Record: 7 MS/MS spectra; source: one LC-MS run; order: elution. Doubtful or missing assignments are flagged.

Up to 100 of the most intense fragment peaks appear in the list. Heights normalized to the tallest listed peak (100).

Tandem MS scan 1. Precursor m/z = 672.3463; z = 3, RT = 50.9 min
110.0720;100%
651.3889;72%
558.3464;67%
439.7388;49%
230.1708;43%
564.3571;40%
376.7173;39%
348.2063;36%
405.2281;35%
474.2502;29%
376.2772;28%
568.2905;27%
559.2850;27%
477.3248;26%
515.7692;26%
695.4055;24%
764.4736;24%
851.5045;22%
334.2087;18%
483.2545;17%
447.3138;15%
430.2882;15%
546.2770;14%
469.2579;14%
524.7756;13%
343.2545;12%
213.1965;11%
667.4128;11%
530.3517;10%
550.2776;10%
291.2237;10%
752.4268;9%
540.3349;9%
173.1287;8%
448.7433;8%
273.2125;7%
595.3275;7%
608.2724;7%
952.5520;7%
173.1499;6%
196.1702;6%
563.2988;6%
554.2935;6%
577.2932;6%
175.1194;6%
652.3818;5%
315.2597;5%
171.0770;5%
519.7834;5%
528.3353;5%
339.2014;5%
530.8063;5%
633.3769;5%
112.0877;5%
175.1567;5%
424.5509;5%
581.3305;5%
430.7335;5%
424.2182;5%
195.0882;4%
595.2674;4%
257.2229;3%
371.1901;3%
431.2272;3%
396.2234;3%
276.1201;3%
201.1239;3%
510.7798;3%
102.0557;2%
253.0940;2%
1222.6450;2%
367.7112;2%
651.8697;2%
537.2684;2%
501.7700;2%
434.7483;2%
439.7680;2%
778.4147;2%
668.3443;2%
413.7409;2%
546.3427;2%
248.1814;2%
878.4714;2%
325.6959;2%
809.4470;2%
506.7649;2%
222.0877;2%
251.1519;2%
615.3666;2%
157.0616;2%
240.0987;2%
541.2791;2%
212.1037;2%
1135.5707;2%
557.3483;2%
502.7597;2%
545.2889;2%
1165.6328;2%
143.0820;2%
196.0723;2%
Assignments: [(376.2772, "y1 +K[TMT6plex]"), (477.3248, "y2 +T"), (564.3571, "y3 +S"), (651.3889, "y4 +S"), (764.4736, "y5 +L"), (851.5045, "y6 +S"), (952.5520, "y7 +T"), (343.2545, "b1 +[TMT6plex]-I"), (430.2882, "b2 +S"), (558.3464, "b3 +Q"), (695.4055, "b4 +H"), (348.2063, "b4++"), (752.4268, "b5 +G"), (376.7173, "b5++"), (809.4470, "b6 +G"), (405.2281, "b6++"), (448.7433, "b7++ +S"), (546.3427, "y3-H2O"), (633.3769, "y4-H2O"), (1165.6328, "y10-H3PO4"), (1222.6450, "y11-H3PO4"), (540.3349, "b3-H2O"), (339.2014, "b4-H2O++"), (367.7112, "b5-H2O++"), (396.2234, "b6-H2O++"), (878.4714, "b7-H2O"), (439.7388, "b7-H2O++"), (483.2545, "b8-H3PO4++"), (577.2932, "b10-H3PO4++"), (315.2597, "a1"), (530.3517, "a3"), (667.4128, "a4"), (173.1287, "int SL-CO"), (195.0882, "int HG"), (201.1239, "int SL"), (276.1201, "int SST"), (110.0720, "H immonium"), (230.1708, "intact tag")]
Candidates:
* [TMT6plex]-ISQHGGSS[Phospho]TSLSSTK[TMT6plex] (55%)
* [TMT6plex]-ISQHGGS[Phospho]STSLSSTK[TMT6plex] (45%)

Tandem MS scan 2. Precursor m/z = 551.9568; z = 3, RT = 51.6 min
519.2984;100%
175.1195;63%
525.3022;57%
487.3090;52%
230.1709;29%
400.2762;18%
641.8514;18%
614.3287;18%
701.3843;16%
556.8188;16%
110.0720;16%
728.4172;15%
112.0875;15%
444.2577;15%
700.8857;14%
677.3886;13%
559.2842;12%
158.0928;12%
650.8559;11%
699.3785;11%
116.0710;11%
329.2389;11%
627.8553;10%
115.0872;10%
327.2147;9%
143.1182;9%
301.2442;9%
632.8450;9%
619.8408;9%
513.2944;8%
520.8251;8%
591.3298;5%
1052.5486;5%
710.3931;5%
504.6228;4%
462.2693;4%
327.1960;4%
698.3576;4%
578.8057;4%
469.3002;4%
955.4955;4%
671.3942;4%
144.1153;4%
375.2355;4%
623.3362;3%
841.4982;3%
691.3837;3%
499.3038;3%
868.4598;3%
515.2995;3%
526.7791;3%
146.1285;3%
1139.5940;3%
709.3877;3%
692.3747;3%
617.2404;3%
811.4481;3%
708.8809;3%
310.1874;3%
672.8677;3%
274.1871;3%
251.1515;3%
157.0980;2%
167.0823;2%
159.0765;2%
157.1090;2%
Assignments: [(175.1195, "y1 +R"), (274.1871, "y2 +V"), (375.2355, "y3 +T"), (329.2389, "b1 +[TMT6plex]-V"), (400.2762, "b2 +A"), (487.3090, "b3 +S"), (671.3942, "b5 +PS"), (728.4172, "b6 +G"), (841.4982, "b7 +L"), (499.3038, "b8++ +R"), (556.8188, "b9++ +D"), (157.1090, "y1-H2O"), (158.0928, "y1-NH3"), (444.2577, "y4-H3PO4"), (559.2842, "y5-H3PO4"), (578.8057, "y11-H3PO4++"), (614.3287, "y12-H3PO4++"), (469.3002, "b3-H2O"), (591.3298, "b10-H3PO4++"), (641.8514, "b11-H3PO4++"), (691.3837, "b12-H3PO4++"), (301.2442, "a1"), (519.2984, "parent-H3PO4+++"), (159.0765, "int AS"), (327.2147, "int GLR"), (112.0875, "R-NH3 immonium"), (230.1709, "intact tag")]
Candidates:
* [TMT6plex]-VASPSGLRDS[Phospho]TVR (95%)

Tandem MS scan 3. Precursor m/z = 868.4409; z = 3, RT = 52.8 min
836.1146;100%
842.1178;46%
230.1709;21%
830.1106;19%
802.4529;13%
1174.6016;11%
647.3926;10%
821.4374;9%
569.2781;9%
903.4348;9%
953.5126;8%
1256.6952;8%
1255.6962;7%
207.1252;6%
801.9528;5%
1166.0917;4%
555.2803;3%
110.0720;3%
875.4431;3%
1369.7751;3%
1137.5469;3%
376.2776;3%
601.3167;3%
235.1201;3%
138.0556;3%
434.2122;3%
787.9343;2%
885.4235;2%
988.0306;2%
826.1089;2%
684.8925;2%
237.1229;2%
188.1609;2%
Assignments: [(376.2776, "y1 +K[TMT6plex]"), (647.3926, "y4 +PSS"), (1255.6962, "y11"), (684.8925, "y12++ +I"), (801.9528, "y14++ +PH"), (601.3167, "b5-H2O"), (903.4348, "b9-H3PO4"), (1137.5469, "b11-H3PO4"), (569.2781, "b11-H3PO4++"), (110.0720, "H immonium"), (230.1709, "intact tag"), (1256.6952, "y11 isotope")]
Candidates:
* [TMT6plex]-SGTGSGGST[Phospho]PHISGPGPGRPSSK[TMT6plex] (20%)
* [TMT6plex]-S[Phospho]GTGSGGSTPHISGPGPGRPSSK[TMT6plex] (15%)
* [TMT6plex]-SGTGS[Phospho]GGSTPHISGPGPGRPSSK[TMT6plex] (10%)
* [TMT6plex]-SGT[Phospho]GSGGSTPHISGPGPGRPSSK[TMT6plex] (5%)
* none of these (50%)

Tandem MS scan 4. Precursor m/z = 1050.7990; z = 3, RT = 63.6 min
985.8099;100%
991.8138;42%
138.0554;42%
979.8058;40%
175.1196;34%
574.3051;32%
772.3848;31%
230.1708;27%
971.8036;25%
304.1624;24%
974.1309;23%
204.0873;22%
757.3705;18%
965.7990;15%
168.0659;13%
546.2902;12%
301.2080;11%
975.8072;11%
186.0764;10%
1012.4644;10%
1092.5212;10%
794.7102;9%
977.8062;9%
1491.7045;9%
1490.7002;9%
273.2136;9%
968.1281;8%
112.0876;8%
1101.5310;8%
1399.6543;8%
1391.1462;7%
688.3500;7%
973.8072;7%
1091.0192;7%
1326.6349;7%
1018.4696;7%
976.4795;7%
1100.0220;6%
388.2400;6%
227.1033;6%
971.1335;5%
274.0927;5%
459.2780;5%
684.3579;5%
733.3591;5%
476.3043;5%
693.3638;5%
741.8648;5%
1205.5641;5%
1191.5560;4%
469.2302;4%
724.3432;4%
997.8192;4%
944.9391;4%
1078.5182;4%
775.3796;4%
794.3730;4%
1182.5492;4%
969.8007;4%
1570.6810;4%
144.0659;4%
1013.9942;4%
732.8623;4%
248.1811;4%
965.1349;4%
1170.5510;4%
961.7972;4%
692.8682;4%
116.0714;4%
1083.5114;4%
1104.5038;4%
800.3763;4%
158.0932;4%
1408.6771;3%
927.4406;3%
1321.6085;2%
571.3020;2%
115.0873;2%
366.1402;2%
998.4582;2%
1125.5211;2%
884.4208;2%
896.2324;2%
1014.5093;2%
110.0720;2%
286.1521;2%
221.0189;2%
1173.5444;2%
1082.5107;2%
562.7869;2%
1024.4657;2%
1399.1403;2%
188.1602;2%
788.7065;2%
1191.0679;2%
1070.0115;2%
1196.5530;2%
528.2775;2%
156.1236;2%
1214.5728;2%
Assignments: [(175.1196, "y1 +R"), (304.1624, "y2 +E"), (546.2902, "y4 +LE"), (772.3848, "y6 +PE"), (1014.5093, "y8 +LE"), (1570.6810, "y14"), (301.2080, "b1 +[TMT6plex]-A"), (388.2400, "b2 +S"), (459.2780, "b3 +A"), (574.3051, "b4 +D"), (688.3500, "b5 +N"), (775.3796, "b6 +S"), (158.0932, "y1-NH3"), (286.1521, "y2-H2O"), (528.2775, "y4-H2O"), (757.3705, "b6-H2O"), (562.7869, "b10-H2O++"), (684.3579, "b12-H3PO4++"), (724.3432, "b12-H2O++"), (741.8648, "b13-H3PO4++"), (273.2136, "a1"), (469.2302, "int LEPE"), (112.0876, "R-NH3 immonium"), (230.1708, "intact tag")]
Candidates:
* [TMT6plex]-ASADNSPGRGS[Phospho]RDGSTGS[Phospho]SLEPELEER (30%)
* [TMT6plex]-ASADNS[Phospho]PGRGSRDGSTGS[Phospho]SLEPELEER (25%)
* [TMT6plex]-ASADNSPGRGS[Phospho]RDGS[Phospho]TGSSLEPELEER (5%)
* [TMT6plex]-ASADNSPGRGS[Phospho]RDGST[Phospho]GSSLEPELEER (5%)
* none of these (35%)

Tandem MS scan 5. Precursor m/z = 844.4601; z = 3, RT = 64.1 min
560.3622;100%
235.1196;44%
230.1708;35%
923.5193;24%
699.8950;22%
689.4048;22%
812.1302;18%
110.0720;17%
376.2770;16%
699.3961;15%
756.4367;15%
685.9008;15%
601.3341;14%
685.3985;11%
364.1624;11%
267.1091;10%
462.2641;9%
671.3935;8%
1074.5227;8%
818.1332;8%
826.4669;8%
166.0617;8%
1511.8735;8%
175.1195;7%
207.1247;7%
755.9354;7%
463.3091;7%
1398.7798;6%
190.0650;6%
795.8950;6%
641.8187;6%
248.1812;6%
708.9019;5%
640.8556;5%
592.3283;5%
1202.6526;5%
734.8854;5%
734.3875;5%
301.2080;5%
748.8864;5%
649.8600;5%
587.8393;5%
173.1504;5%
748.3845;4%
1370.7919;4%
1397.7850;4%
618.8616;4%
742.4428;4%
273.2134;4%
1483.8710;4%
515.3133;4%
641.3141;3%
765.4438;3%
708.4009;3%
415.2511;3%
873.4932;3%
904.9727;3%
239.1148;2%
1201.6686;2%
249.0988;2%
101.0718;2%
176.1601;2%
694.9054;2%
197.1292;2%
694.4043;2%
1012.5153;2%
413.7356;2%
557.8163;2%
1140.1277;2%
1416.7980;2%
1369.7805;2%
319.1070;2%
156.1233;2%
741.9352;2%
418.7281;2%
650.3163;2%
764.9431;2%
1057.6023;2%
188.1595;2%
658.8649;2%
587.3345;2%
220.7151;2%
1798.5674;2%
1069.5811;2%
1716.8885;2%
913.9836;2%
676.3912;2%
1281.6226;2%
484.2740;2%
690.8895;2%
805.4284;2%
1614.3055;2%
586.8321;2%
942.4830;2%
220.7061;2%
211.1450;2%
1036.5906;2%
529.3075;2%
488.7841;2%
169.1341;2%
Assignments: [(376.2770, "y1 +K[TMT6plex]"), (463.3091, "y2 +S"), (560.3622, "y3 +P"), (689.4048, "y4 +E"), (826.4669, "y5 +H"), (413.7356, "y5++"), (923.5193, "y6 +P"), (462.2641, "y6++"), (301.2080, "b1 +[TMT6plex]-A"), (415.2511, "b2 +N"), (650.3163, "b8++"), (748.3845, "b10++ +PV"), (671.3935, "y4-H2O"), (484.2740, "b3-H3PO4"), (1057.6023, "b6-H3PO4"), (529.3075, "b6-H3PO4++"), (557.8163, "b7-H3PO4++"), (1201.6686, "b8-H3PO4"), (1281.6226, "b8-H2O"), (601.3341, "b8-H3PO4++"), (641.3141, "b8-H2O++"), (649.8600, "b9-H3PO4++"), (1397.7850, "b10-H3PO4"), (699.3961, "b10-H3PO4++"), (755.9354, "b11-H3PO4++"), (273.2134, "a1"), (169.1341, "int PV-CO"), (197.1292, "int PV"), (207.1247, "int PH-CO"), (211.1450, "int LP"), (235.1196, "int PH"), (239.1148, "int HE-CO"), (249.0988, "int HE-H2O"), (267.1091, "int HE"), (364.1624, "int PHE"), (110.0720, "H immonium"), (230.1708, "intact tag"), (699.8950, "b10-H3PO4++ isotope"), (748.8864, "b10++ isotope"), (1398.7798, "b10-H3PO4 isotope")]
Candidates:
* [TMT6plex]-ANS[Phospho]K[TMT6plex]SEGSPVLPHEPSK[TMT6plex] (80%)
* [TMT6plex]-ANSK[TMT6plex]S[Phospho]EGSPVLPHEPSK[TMT6plex] (20%)

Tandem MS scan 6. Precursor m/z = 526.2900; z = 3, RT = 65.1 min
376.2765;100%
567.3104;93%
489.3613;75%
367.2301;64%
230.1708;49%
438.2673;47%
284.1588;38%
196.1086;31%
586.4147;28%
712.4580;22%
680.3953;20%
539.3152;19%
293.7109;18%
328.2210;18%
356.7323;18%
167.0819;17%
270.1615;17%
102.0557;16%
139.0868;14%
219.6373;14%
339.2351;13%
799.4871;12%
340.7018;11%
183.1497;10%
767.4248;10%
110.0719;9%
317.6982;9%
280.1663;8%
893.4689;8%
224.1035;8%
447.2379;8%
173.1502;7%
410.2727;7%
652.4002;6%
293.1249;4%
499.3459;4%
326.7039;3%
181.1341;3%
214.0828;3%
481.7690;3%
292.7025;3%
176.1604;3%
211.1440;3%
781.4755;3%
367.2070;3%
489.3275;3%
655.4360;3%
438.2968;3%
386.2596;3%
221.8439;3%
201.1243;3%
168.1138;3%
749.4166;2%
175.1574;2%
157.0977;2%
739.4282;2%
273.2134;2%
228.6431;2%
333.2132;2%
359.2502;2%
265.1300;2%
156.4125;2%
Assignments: [(376.2765, "y1 +K[TMT6plex]"), (489.3613, "y2 +L"), (586.4147, "y3 +P"), (293.7109, "y3++"), (367.2301, "b1 +[TMT6plex]-H"), (438.2673, "b2 +A"), (219.6373, "b2++"), (567.3104, "b3 +E"), (284.1588, "b3++"), (680.3953, "b4 +L"), (340.7018, "b4++"), (767.4248, "b5 +S"), (359.2502, "y1-NH3"), (655.4360, "y4-H3PO4"), (328.2210, "y4-H3PO4++"), (712.4580, "y5-H3PO4"), (356.7323, "y5-H3PO4++"), (799.4871, "y6-H3PO4"), (749.4166, "b5-H2O"), (893.4689, "b7-H3PO4"), (447.2379, "b7-H3PO4++"), (339.2351, "a1"), (410.2727, "a2"), (539.3152, "a3"), (652.4002, "a4"), (739.4282, "a5"), (183.1497, "int PL-CO"), (201.1243, "int LS"), (211.1440, "int PL"), (102.0557, "E immonium"), (110.0719, "H immonium"), (230.1708, "intact tag")]
Candidates:
* [TMT6plex]-HAELSGS[Phospho]PLK[TMT6plex] (99%)

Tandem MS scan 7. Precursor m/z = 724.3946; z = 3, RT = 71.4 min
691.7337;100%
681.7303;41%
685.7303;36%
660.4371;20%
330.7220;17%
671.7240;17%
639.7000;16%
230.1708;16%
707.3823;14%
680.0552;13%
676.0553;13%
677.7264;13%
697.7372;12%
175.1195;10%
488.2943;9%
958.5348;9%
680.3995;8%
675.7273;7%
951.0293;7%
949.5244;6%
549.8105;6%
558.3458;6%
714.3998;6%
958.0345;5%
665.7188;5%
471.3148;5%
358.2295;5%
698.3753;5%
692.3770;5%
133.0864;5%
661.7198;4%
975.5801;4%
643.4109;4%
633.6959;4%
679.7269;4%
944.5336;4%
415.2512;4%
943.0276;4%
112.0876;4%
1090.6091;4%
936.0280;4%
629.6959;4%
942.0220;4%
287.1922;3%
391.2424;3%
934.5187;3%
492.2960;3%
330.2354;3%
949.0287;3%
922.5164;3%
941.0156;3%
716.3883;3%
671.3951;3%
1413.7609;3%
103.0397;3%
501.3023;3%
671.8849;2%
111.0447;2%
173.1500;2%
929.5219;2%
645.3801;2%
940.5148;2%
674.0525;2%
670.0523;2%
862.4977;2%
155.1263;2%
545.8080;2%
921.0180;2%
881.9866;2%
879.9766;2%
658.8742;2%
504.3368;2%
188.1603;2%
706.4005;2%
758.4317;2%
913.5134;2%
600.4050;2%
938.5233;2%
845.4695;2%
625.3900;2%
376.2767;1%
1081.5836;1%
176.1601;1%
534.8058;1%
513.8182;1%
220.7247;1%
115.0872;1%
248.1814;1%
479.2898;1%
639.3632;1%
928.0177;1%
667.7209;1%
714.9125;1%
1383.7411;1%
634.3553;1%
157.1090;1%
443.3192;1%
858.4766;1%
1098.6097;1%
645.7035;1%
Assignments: [(175.1195, "y1 +R"), (660.4371, "y4 +AGK[TMT6plex]"), (330.7220, "y4++"), (862.4977, "y6 +SD"), (975.5801, "y7 +L"), (488.2943, "y7++"), (1090.6091, "y8 +D"), (545.8080, "y8++"), (680.3995, "y10++ +LR"), (287.1922, "b1 +[TMT6plex]-G"), (358.2295, "b2 +A"), (471.3148, "b3 +L"), (558.3458, "b4 +S"), (645.3801, "b5 +S"), (157.1090, "y1-H2O"), (643.4109, "y4-NH3"), (758.4317, "y5-NH3"), (845.4695, "y6-NH3"), (479.2898, "y7-H2O++"), (671.3951, "y10-H2O++"), (671.8849, "y10-NH3++"), (714.9125, "y11-H3PO4++"), (714.3998, "b6-H3PO4"), (492.2960, "b8-H3PO4++"), (1098.6097, "b9-H3PO4"), (549.8105, "b9-H3PO4++"), (1413.7609, "b12-H3PO4"), (707.3823, "b12-H3PO4++"), (330.2354, "a2"), (443.3192, "a3"), (691.7337, "parent-H3PO4+++"), (112.0876, "R-NH3 immonium"), (230.1708, "intact tag")]
Candidates:
* [TMT6plex]-GALSSS[Phospho]LRDLSDAGK[TMT6plex]R (99%)

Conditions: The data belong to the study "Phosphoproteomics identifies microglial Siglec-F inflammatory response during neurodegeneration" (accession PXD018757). The analysed material came from Mus musculus. Urea lysis, trypsin digestion, TMT 6/10-plex labelling, pTyr IP plus IMAC, pSer/pThr motif IP, high-pH fractionation, Fe-NTA; nanoLC-MS/MS on Q Exactive Plus/HF-X Orbitrap, HCD. Experimental condition: method: TMT labelled, phosphopeptide enrichment, LC-MS/MS. Peptides were produced with trypsin as the protease. Fragmented by HCD.